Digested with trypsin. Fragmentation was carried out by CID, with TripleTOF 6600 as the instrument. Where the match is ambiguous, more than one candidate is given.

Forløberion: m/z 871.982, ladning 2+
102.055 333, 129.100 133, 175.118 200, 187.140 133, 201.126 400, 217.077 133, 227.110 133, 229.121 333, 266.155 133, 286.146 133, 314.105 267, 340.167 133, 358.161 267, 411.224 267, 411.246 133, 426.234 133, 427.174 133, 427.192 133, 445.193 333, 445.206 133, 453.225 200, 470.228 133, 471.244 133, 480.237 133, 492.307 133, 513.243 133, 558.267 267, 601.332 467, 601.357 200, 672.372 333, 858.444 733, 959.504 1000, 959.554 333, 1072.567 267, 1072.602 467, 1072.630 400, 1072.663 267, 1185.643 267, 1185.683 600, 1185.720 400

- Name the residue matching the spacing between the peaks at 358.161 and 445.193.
  The gap equals 87.032 and corresponds to serine (S), which has a residue mass of 87.032.

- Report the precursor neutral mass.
  1741.949 Da. Working: subtract the proton mass 1.00728 from the m/z, then multiply by 2.

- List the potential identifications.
  #1 LDESLLITWAGIQQR: confident, 99%

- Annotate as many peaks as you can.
  959.504 -> y8, 858.444 -> y7, 1185.683 -> y10, 601.332 -> y5, 1072.602 -> y9, 201.126 -> a2, 102.055 -> imm. E, 229.121 -> b2, 445.193 -> b4, 672.372 -> y6, 358.161 -> b3, 558.267 -> b5, 175.118 -> y1, 286.146 -> y2-17, 471.244 -> y8-18^2+

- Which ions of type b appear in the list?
  b2, b3, b4 and b5.